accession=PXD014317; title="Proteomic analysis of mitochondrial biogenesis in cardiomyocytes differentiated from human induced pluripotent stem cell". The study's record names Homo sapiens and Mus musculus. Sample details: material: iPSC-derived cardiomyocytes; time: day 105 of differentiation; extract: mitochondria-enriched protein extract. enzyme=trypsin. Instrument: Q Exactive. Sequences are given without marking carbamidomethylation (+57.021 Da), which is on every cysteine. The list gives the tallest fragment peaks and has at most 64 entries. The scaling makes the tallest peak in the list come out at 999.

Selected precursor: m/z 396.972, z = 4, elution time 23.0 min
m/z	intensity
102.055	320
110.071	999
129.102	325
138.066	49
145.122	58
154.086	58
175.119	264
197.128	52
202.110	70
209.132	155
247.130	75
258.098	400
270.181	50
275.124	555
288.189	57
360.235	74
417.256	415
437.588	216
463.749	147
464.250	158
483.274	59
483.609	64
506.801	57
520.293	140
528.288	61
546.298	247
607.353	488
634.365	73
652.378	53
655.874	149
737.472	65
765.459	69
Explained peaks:
y(1) 175.12
y(3) 360.24
y(4) 417.26
y(4)²⁺ 209.13
y(5) 546.30
y(11)²⁺ 607.35
y(12)²⁺ 655.87
y(12)³⁺ 437.59
y(13)³⁺ 483.27
b(2) 275.12
b(2)²⁺ 138.07
b(8)²⁺ 463.75
b(9)²⁺ 520.29
y(5)-H2O 528.29
a(2) 247.13
int(PSIRPT) 652.38
imm. E 102.06
imm. H 110.07
b(8)²⁺ iso1 464.25
y(13)³⁺ iso1 483.61
Candidates:
1. HHPSIRPTLEGGKR	confident
Modifications: none
Formula: C68H113N25O19
Calculated monoisotopic mass: 1583.8645 Da
Matched intensity: 78%
Backbone bonds with an ion: 8 of 13
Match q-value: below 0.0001
From protein: Electron transfer flavoprotein-ubiquinone oxidoreductase, mitochondrial (ETFDH, Q16134)
Order not shown by the fragments: S4-T8, G12-K13